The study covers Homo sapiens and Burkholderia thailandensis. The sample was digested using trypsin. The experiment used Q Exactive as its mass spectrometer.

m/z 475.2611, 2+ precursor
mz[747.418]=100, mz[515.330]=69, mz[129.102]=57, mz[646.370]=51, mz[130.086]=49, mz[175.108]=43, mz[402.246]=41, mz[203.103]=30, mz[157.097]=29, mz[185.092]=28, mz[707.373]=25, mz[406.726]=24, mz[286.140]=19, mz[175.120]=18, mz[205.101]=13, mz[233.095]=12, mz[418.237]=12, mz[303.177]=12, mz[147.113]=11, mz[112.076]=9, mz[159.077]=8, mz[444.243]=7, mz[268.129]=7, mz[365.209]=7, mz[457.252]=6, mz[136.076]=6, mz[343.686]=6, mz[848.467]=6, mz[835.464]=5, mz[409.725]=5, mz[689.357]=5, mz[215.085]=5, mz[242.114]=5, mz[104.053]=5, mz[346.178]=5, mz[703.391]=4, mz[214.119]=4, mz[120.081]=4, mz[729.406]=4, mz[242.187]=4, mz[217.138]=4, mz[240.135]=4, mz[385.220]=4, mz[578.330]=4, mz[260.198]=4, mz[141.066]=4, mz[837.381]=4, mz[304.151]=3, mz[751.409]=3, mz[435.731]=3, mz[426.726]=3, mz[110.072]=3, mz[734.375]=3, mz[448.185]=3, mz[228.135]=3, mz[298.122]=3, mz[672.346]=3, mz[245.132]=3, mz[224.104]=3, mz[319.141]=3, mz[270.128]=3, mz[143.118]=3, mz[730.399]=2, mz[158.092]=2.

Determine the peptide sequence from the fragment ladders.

In neutral form, the 2+ precursor at m/z 475.2611 has a mass of 948.508 Da.

y series, read from the C-terminus, starting from water plus a proton (19.018):
y1 175.120: +156.102 = R
y2 303.177: +128.057 = Q
y3 402.246: +99.069 = V
y4 515.330: +113.084 = L/I
y5 646.370: +131.040 = M
y6 747.418: +101.048 = T
y7 848.467: +101.049 = T
The last y ion falls 101.05 short of MH+, which corresponds to T

b fragments, read from the N-terminus, starting with one proton (1.007):
b2 203.103: +202.096 = a gap that fits A + M, or T + T (order open)
b3 304.151: +101.048 = T

TTTMIVQR is the matched peptide, and its calculated mass is 948.506 Da. The ladders do not distinguish L from I.

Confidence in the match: 0.99
Annotation: {"104.05": "immonium M", "158.09": "y1-NH3", "175.11": "a2", "175.12": "y1", "185.09": "b2-H2O", "203.10": "b2", "205.10": "internal-TM-CO", "215.09": "internal-TM-H2O", "217.14": "internal-MI-CO", "228.14": "internal-VQ", "233.10": "internal-TM", "245.13": "internal-MI", "286.14": "b3-H2O", "303.18": "y2", "304.15": "b3", "346.18": "internal-TMI", "365.21": "y6-H2O(2+)", "385.22": "y3-NH3", "402.25": "y3", "515.33": "y4", "646.37": "y5", "729.41": "y6-H2O", "730.40": "y6-NH3", "747.42": "y6", "848.47": "y7"}